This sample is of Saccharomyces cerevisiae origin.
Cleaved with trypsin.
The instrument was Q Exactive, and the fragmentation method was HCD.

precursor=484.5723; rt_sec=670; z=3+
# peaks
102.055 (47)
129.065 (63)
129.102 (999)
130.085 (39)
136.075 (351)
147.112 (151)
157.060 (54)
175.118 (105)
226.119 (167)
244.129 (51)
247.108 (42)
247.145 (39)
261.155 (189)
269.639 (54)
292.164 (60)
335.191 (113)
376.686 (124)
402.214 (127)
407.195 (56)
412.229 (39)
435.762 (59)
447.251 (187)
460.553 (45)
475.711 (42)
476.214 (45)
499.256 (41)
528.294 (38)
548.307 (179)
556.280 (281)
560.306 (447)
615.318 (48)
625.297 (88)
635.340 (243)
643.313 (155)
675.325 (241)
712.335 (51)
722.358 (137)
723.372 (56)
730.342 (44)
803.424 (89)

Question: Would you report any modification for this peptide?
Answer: No, there is none to report.

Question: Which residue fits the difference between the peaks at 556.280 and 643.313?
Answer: Gap: 87.033 | Match: serine (S) | Residue mass: 87.032

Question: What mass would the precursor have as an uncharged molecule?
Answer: By the relation M = (m/z − 1.00728) × 3, M is 1450.695 Da.

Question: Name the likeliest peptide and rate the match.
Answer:
1. RPASSGSSSSTSVNK (0.99)

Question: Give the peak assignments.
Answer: 129.10 [y1-18]; 130.09 [y1-17]; 147.11 [y1]; 244.13 [y2-17]; 261.16 [y2]; 269.64 [b6-18^2+]; 412.23 [b4]; 447.25 [y4]; 499.26 [b5]; 548.31 [y5]; 556.28 [b6]; 615.32 [a7]; 625.30 [b7-18]; 635.34 [y6]; 643.31 [b7]; 712.34 [b8-18]; 722.36 [y7]; 730.34 [b8]

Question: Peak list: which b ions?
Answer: b4, b5, b6, b7 and b8.

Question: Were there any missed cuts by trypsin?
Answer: No.

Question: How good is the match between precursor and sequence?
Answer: Theoretical m/z 484.5743; mass error -4.2 ppm.